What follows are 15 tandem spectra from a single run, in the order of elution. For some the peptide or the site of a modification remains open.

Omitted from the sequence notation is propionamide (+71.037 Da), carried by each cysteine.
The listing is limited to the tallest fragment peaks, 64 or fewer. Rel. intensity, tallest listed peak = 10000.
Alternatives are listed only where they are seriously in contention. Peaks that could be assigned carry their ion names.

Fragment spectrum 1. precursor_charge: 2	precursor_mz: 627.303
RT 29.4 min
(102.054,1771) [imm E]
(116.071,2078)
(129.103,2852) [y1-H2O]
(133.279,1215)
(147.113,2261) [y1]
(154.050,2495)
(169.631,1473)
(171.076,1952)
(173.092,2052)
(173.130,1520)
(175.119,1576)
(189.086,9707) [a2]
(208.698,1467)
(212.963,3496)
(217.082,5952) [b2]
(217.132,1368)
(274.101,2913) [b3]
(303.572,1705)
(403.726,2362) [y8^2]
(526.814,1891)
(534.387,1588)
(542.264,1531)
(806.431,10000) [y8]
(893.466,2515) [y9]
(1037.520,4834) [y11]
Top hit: SEGSSPAFSASVK
Certainty: 0.90
Alternative assignments: -
Protein match: Huntingtin (HTT, E1B8E7)

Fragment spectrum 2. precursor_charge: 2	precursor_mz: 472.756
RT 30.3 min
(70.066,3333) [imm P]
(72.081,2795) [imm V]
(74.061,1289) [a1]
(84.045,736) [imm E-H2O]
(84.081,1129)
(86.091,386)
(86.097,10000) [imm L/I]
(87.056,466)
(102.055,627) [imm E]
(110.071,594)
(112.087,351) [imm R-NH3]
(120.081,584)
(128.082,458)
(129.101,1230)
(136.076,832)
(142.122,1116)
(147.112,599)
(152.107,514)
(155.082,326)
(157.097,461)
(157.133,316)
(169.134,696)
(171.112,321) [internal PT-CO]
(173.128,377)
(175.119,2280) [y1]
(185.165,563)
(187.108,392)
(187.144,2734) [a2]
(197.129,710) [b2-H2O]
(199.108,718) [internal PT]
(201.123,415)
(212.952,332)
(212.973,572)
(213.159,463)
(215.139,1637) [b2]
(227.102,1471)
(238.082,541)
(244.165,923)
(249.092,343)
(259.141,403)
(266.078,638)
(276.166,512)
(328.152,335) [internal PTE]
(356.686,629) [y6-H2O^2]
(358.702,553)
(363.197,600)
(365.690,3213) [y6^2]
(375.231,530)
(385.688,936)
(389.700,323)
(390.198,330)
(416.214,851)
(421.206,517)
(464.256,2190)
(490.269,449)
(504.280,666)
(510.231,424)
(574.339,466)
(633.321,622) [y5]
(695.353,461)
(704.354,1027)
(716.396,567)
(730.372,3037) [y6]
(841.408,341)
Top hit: TLPTEEVR
Certainty: 0.80
Alternative assignments: -

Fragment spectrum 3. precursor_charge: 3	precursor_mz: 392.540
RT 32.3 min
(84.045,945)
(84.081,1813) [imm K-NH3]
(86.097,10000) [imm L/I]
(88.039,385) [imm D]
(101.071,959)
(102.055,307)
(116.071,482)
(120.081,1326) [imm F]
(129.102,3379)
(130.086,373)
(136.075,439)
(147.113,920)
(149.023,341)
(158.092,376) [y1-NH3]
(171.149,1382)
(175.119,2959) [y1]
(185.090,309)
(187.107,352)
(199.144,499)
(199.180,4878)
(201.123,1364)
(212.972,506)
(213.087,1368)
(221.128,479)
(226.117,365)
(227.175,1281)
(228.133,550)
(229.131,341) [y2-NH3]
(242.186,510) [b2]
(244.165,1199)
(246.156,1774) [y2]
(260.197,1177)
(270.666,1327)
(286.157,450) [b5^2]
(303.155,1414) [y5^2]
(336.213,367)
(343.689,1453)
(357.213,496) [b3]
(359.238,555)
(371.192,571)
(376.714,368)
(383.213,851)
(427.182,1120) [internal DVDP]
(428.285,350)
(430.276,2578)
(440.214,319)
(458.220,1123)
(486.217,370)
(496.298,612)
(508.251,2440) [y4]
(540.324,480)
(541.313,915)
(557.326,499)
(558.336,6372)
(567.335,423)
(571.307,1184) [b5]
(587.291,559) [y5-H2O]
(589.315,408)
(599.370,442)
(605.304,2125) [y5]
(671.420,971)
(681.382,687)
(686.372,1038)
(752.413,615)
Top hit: IKDVDPDFAR
Certainty: 0.99
Alternative assignments: -
Protein match: IQ motif containing GTPase activating protein 2 (IQGAP2, A0AAA9TLU6)
Further peaks fit a co-eluting peptide: VVAGVANALAHR/3 at m/z 393.23, with b2 199.144, y3 383.213, y4 496.298, y5 567.335, y6 681.382, y7 752.413

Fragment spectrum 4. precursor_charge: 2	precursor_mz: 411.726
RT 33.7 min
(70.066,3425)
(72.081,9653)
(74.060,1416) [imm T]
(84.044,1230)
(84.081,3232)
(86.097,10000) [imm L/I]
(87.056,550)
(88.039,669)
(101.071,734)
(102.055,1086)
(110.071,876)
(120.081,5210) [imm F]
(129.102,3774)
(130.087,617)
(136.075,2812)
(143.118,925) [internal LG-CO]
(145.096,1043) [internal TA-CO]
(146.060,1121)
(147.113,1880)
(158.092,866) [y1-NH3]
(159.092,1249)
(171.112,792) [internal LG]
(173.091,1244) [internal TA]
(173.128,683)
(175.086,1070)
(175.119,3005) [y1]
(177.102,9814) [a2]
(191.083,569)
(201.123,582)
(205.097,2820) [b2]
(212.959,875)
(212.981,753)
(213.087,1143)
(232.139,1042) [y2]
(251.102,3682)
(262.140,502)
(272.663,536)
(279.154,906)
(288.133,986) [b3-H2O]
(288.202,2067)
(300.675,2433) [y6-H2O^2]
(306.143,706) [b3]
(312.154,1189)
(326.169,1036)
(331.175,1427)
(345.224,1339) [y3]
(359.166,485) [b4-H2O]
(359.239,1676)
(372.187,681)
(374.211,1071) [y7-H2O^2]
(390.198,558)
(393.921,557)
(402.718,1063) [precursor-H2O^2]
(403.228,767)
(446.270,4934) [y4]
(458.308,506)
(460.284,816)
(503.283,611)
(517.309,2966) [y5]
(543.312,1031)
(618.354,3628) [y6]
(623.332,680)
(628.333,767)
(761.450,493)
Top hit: GFTATLGR
Certainty: 0.99
Alternative assignments: -
Protein match: Mitochondrial 2-oxodicarboxylate carrier (SLC25A21, A0JN87)

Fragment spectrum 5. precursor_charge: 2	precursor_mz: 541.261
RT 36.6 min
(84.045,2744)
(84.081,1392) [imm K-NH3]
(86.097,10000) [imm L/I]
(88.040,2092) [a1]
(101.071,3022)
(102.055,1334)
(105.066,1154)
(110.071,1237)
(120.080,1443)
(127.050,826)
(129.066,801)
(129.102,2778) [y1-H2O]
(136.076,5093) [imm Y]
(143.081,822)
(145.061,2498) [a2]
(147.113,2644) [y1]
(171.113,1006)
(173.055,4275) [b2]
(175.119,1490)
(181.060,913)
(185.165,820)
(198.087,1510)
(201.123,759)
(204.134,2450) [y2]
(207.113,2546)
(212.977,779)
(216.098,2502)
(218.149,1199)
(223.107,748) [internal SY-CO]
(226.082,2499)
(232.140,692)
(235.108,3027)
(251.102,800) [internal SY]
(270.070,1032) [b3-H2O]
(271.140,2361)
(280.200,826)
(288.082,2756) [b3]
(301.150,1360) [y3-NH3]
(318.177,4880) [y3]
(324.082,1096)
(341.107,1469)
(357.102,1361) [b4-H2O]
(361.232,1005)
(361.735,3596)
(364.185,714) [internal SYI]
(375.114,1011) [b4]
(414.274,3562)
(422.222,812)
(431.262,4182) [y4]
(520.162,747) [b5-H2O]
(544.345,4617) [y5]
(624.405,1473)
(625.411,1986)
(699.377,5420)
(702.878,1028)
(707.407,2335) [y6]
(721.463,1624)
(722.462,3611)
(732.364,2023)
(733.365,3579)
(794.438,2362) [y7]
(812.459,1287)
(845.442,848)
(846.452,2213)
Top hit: DGDSYIINGK
Certainty: 0.99
Alternative assignments: -
Protein match: Acyl-CoA dehydrogenase family member 11 (ACAD11, Q0P5G8)

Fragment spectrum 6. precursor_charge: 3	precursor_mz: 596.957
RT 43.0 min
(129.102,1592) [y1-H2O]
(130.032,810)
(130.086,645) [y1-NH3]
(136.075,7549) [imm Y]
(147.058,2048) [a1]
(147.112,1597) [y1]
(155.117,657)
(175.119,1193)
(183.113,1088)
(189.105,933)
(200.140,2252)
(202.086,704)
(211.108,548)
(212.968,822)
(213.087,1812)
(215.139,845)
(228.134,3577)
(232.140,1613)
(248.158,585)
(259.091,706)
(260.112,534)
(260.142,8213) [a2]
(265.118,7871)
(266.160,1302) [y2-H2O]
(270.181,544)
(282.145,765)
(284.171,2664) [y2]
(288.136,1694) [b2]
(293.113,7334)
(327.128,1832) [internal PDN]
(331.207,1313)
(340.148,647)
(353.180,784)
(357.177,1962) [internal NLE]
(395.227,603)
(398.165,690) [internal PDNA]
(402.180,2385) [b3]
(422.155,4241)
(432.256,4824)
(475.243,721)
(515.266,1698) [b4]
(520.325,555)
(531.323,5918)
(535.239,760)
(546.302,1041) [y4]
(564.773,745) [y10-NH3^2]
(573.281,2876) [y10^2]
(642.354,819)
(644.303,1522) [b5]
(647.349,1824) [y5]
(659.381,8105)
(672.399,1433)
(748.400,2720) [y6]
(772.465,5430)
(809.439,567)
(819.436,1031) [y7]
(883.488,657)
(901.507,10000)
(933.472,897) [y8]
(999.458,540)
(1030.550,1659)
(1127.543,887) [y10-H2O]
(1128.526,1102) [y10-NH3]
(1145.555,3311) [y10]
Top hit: CINLEPDNATTYVHK
Certainty: 0.99
Alternative assignments: -
Protein match: Mitochondrial import receptor subunit TOM70 (TOMM70, Q08E34)
Further peaks fit a co-eluting peptide: YEELQVTVGR/2 at m/z 597.31, with y1 175.119, y2 232.140, b2 293.113, y3 331.207, b3 422.155, y4 432.256, y5 531.323, b4 535.239, y6 659.381, y7 772.465, y8 901.507, y9 1030.550

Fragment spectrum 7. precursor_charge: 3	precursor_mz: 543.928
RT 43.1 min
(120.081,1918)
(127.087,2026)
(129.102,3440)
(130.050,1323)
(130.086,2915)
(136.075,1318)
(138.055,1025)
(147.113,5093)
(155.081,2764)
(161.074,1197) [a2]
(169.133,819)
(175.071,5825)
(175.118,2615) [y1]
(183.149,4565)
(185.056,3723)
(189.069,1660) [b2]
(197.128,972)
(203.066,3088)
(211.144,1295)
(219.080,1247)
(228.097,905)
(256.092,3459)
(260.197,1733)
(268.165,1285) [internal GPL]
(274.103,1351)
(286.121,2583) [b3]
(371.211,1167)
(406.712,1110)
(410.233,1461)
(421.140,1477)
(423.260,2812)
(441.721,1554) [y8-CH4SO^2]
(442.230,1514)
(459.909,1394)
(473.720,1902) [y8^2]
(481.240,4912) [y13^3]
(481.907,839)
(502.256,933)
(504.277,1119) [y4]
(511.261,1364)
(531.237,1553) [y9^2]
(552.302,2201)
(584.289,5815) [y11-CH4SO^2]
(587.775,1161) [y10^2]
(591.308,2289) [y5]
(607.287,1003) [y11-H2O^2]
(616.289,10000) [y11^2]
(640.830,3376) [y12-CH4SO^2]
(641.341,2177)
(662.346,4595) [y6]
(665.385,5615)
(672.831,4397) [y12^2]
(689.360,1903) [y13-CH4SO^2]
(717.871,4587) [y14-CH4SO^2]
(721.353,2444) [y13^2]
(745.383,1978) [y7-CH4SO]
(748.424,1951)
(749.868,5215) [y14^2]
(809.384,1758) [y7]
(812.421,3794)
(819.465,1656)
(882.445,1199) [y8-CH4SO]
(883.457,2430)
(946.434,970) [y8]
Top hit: MGPLGLDHM(ox)ASSIER
Certainty: 0.99
Alternative assignments: -
Further peaks fit a co-eluting peptide: DSAM(ox)LEYLK/2 at m/z 543.26, with y1 147.113, b2 203.066, y2 260.197, b3 274.103, b4 421.140, y3 423.260, y4 552.302, y5 665.385, y6 812.421, y7 883.457

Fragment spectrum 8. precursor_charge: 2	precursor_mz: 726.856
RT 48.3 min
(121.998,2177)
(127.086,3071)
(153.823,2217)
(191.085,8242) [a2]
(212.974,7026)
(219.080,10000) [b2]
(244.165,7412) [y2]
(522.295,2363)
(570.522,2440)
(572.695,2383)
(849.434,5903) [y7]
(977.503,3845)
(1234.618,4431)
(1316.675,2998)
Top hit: M(ox)ASGLQYLEEAPK
Certainty: 0.90
Alternative assignments: -
Protein match: Trafficking protein particle complex subunit 6A (TRAPPC6A, Q3T086)

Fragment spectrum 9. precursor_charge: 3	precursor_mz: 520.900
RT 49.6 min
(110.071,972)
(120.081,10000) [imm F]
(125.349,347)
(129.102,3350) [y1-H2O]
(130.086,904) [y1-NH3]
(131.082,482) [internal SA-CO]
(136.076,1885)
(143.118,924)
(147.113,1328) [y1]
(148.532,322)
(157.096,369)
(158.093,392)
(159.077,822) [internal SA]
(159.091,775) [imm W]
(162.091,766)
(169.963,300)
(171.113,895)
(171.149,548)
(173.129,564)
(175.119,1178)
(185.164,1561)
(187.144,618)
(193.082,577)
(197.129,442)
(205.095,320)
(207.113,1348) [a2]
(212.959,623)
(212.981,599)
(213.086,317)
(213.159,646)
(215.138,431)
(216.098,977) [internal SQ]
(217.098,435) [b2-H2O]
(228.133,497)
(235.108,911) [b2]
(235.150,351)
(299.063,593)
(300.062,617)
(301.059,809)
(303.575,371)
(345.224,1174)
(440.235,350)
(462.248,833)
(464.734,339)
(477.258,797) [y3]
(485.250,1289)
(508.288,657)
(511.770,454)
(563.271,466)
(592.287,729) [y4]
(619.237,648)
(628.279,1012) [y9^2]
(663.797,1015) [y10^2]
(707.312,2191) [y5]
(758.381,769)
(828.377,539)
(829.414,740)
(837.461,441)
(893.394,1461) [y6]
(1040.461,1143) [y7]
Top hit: FSASQFWDDCRK
Certainty: 0.99
Alternative assignments: -
Protein match: long-chain-fatty-acid--CoA ligase (SLC27A2, F1MQP2)

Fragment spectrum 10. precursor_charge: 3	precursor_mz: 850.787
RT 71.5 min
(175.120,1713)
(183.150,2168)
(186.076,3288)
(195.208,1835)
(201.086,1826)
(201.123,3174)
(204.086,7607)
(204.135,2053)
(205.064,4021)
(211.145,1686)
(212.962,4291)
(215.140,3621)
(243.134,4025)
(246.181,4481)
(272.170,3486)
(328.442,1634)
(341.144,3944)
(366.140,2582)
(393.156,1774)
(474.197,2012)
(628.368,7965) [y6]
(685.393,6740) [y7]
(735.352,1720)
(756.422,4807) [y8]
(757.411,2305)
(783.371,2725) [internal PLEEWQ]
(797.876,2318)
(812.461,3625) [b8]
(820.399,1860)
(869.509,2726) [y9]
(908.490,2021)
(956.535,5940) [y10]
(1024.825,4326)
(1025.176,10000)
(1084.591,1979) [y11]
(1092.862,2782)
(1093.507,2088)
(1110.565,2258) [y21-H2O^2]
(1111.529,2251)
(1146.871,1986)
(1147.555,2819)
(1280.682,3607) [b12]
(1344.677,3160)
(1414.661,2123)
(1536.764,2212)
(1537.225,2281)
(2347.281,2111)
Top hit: KLASQGNLPLEEWQSLAGPPSSKL
Certainty: 0.90
Alternative assignments: -
Protein match: Peroxisomal bifunctional enzyme (EHHADH, A0AAA9SND8)

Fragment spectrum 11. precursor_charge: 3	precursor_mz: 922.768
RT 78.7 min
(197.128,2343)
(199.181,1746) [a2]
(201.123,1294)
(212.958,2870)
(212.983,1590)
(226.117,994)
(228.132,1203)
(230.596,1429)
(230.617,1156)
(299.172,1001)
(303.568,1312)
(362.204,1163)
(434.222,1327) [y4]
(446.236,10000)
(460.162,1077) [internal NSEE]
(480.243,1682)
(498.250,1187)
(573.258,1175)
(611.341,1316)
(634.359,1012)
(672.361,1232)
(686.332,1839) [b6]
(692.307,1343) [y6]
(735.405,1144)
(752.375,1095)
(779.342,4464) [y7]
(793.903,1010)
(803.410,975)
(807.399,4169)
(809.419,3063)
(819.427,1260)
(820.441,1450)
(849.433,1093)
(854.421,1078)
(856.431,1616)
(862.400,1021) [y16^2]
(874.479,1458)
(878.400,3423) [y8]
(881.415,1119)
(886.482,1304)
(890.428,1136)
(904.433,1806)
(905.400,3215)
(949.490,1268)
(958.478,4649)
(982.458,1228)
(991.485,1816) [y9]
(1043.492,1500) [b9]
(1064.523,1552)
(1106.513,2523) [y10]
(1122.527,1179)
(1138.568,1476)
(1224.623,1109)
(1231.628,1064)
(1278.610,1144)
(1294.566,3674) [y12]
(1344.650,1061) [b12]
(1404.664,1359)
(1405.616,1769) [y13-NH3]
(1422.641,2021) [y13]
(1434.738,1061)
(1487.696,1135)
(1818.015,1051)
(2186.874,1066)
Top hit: IINSEEIEDTTVQGMDLVSEETGEK
Certainty: 0.90
Alternative assignments: -
Protein match: non-specific serine/threonine protein kinase (SLK, G3X696)

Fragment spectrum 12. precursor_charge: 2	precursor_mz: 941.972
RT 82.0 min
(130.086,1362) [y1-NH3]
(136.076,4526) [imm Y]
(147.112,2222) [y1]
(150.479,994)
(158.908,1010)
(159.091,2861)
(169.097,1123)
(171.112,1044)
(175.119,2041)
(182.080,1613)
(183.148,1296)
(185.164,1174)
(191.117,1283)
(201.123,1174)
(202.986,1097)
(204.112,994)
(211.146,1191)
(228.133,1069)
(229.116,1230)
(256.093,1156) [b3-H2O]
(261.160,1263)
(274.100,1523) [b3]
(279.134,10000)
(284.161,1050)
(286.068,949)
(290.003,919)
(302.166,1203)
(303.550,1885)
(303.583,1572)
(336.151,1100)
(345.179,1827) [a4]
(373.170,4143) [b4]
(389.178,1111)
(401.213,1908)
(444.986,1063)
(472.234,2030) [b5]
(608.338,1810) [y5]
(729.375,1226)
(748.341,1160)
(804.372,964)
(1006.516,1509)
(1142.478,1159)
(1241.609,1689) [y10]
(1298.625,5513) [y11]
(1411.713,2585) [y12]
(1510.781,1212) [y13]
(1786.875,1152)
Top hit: ASDVVLGFDELEGYLQK
Certainty: 0.90
Alternative assignments: -
Protein match: Galactose mutarotase (GALM, Q5EA79)

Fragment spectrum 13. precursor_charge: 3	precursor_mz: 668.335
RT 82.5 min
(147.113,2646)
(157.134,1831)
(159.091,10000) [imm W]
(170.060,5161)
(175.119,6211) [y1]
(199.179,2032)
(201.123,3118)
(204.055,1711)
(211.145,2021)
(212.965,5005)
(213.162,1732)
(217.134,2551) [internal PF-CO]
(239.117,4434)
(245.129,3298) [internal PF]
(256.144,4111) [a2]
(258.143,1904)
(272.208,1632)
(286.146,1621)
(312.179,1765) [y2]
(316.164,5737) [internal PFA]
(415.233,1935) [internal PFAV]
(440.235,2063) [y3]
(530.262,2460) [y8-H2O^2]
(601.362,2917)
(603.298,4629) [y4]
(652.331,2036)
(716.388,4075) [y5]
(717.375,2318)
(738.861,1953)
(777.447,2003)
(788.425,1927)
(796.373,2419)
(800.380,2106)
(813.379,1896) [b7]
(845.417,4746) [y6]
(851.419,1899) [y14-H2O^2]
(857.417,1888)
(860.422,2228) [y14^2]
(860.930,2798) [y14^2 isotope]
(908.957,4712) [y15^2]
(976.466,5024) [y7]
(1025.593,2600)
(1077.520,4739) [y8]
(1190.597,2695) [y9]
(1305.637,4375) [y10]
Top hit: WPPFAVDLTMELYQHR
Certainty: 0.99
Alternative assignments: -
Protein match: Lysophosphatidic acid phosphatase type 6 (ACP6, A6H757)

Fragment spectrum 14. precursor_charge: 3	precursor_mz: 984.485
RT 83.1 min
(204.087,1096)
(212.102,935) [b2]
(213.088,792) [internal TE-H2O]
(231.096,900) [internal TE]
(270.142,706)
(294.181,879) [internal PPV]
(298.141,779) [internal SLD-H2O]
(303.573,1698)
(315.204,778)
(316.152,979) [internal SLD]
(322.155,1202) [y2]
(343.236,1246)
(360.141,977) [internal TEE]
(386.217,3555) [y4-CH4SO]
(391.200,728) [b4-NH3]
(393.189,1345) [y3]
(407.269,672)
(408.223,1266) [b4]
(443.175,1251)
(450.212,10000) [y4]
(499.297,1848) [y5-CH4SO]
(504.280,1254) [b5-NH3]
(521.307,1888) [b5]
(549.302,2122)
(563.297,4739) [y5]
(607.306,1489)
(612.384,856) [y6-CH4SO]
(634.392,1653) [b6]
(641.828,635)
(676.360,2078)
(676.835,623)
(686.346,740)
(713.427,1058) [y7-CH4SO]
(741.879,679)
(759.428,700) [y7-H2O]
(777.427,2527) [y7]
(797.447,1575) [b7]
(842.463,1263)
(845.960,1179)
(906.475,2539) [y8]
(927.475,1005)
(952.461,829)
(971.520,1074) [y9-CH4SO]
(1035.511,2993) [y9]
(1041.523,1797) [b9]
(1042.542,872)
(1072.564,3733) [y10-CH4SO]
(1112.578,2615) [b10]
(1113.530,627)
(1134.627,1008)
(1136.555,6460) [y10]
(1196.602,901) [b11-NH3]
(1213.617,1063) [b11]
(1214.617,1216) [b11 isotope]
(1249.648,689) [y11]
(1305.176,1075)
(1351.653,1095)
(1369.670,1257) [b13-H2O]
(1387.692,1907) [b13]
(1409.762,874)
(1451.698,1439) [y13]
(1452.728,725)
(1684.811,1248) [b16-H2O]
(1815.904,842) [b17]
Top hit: NPPVILYDEATSSLDSITEETILGAM(ox)R
Certainty: 0.90
Alternative assignments: -
Protein match: Iron-sulfur clusters transporter ABCB7, mitochondrial (ABCB7, E1BPL3)

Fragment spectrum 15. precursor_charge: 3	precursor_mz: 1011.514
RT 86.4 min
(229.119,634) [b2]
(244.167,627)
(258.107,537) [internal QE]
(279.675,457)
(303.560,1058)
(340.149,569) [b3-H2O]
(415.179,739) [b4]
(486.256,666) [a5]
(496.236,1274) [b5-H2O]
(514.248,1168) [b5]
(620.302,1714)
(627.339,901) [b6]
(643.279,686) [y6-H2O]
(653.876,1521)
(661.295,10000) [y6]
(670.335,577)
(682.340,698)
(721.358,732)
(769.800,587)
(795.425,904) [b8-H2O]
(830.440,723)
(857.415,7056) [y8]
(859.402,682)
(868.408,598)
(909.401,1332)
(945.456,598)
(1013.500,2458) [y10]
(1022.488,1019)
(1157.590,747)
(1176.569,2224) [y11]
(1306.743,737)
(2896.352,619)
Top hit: EVEGVLSVVDFLQEVNVYGVPVPGCEGK
Certainty: 0.90
Alternative assignments: -
Protein match: long-chain-fatty-acid--CoA ligase (SLC27A5, A6QM10)

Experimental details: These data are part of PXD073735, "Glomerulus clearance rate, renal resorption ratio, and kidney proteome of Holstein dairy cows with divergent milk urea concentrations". Sample from Bos taurus. Sample details: strain: German Holstein; material: kidney cortex and medulla; medium: total mixed ration, 15% crude protein. Protease: trypsin. The peptides were measured on Q Exactive HF.